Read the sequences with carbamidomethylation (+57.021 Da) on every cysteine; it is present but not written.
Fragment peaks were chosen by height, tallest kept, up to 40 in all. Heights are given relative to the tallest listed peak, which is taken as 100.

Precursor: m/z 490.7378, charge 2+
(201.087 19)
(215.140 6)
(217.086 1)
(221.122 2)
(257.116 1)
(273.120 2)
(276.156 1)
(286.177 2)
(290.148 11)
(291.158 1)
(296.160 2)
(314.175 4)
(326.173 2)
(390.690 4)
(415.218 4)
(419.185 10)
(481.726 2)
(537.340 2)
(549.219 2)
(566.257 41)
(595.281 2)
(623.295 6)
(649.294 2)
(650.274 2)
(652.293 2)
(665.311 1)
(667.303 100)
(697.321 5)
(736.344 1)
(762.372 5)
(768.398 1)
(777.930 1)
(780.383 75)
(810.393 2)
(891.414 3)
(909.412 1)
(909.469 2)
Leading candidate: AEITFEDR
Est. probability: 0.99
Chemical formula: C42H65N11O16
Error: -0.0 ppm
Cleavages seen: 5 of 7
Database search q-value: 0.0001
Neutral mass: 979.461 Da
Peak assignments:
(201.087 19) b2
(215.140 6) int IT
(217.086 1) none
(221.122 2) none
(257.116 1) none
(273.120 2) y2-NH3
(276.156 1) none
(286.177 2) a3
(290.148 11) y2
(291.158 1) none
(296.160 2) b3-H2O
(314.175 4) b3
(326.173 2) none
(390.690 4) none
(415.218 4) b4
(419.185 10) y3
(481.726 2) prec-H2O++
(537.340 2) none
(549.219 2) y4-NH3
(566.257 41) y4
(595.281 2) none
(623.295 6) none
(649.294 2) y5-H2O
(650.274 2) y5-NH3
(652.293 2) none
(665.311 1) none
(667.303 100) y5
(697.321 5) none
(736.344 1) none
(762.372 5) y6-H2O
(768.398 1) none
(777.930 1) none
(780.383 75) y6
(810.393 2) none
(891.414 3) y7-H2O
(909.412 1) none
(909.469 2) none

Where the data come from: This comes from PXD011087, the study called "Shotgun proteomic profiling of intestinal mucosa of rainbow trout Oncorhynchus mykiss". The material is from Oncorhynchus mykiss. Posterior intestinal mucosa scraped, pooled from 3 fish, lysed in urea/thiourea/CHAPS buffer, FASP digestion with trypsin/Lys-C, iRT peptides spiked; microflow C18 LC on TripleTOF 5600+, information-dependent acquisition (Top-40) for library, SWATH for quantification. Experimental condition: material: posterior intestinal mucosa; treatment: mock exposure (sterile tryptic soya broth); time: 3 days post exposure; extract: FASP tryptic digest. The digestion used trypsin. The spectra were recorded on TripleTOF 5600.